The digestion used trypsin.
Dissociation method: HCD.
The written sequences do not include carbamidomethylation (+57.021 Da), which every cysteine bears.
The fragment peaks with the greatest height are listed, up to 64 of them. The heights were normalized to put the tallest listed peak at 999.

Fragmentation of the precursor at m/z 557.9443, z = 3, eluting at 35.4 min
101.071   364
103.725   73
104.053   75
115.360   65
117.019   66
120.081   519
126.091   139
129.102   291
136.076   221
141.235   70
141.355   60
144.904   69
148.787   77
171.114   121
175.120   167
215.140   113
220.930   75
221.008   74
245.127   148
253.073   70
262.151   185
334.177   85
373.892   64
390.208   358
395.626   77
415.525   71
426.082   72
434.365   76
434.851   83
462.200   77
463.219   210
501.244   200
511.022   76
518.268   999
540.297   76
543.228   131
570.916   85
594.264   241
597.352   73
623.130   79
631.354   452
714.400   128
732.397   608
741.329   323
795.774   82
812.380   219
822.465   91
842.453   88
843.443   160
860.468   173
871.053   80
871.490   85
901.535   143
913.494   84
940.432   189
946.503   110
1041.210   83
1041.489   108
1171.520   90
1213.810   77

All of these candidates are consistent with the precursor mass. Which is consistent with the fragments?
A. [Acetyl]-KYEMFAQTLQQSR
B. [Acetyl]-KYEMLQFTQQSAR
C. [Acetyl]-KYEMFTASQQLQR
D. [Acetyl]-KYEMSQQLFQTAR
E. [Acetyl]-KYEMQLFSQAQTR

The answer is A.

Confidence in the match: secure, 99%
Assignments: y1 at 175.12, y2 at 262.15, y3 at 390.21, y4 at 518.27, y5 at 631.35, y6 at 732.40, y7 at 860.47, b1 at 171.11, b2 at 334.18, b3 at 463.22, b4 at 594.26, b5 at 741.33, b6 at 812.38, b7 at 940.43, b8 at 1041.49, y2-17 at 245.13, y4-17 at 501.24, y6-18 at 714.40, y7-18 at 842.45, y7-17 at 843.44, y8-18 at 913.49, b7-17^2+ at 462.20, TL internal at 215.14, immonium Q at 101.07, immonium M at 104.05, immonium F at 120.08, immonium Y at 136.08